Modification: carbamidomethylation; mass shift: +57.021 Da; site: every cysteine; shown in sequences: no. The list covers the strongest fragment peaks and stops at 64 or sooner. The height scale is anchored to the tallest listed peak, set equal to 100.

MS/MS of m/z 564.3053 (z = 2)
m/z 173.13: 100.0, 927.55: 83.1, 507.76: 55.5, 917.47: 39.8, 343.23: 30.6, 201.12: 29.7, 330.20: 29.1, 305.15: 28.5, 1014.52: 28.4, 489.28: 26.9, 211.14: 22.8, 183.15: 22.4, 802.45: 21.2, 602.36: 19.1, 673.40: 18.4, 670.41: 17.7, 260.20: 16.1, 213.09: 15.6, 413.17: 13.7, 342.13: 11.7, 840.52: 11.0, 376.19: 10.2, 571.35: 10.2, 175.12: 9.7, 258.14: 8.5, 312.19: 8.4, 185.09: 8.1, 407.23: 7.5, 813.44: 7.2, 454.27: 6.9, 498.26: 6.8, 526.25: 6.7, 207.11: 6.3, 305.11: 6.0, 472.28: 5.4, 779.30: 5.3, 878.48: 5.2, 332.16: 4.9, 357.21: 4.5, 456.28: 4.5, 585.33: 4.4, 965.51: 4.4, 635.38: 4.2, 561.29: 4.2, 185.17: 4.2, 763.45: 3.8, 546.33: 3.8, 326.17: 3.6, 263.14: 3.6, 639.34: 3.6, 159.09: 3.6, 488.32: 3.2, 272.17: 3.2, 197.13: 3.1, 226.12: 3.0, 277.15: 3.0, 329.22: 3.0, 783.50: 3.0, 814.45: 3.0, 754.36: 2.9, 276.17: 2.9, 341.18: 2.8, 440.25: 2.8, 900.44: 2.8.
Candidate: IPDEAILSNR
Reliability: 99%
Modified residues: none
Formula: C48H82N14O17
Mass error: -1.9 ppm
Intensity explained: 37%
Taxon: Aquifex aeolicus
Neutral mass: 1126.596 Da
Order not fixed by the main ion series: S8-N9
Peak assignments: 175.12 (y1), 183.15 (a2), 211.14 (b2), 326.17 (b3), 342.13 (int. PDE), 376.19 (y3), 413.17 (int. PDEA), 489.28 (y4), 507.76 (y9^2), 526.25 (b5), 602.36 (y5), 639.34 (b6), 673.40 (y6), 802.45 (y7), 900.44 (y8-NH3), 917.47 (y8), 1014.52 (y9)
Likely co-fragmented peptide: TVSGLVVEPVK (2+, m/z 564.34): 201.12 (b2), 343.23 (y3), 472.28 (y4), 571.35 (y5), 670.41 (y6), 783.50 (y7), 840.52 (y8), 927.55 (y9)

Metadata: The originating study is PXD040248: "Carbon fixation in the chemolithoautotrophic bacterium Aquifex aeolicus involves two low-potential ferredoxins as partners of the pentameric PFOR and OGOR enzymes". The biological material was derived from Aquifex aeolicus. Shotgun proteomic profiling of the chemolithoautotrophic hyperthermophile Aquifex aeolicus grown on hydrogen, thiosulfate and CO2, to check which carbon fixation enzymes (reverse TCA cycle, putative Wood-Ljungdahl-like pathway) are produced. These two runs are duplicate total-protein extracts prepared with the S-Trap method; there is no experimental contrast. Sample conditions: strain: VF5; material: cells; medium: SME mineral medium with thiosulfate under H2/CO2; time: late exponential phase; extract: total protein extract (5% SDS), S-Trap digestion. The enzyme used for digestion was trypsin. Spectra from Q Exactive, fragmentation method HCD.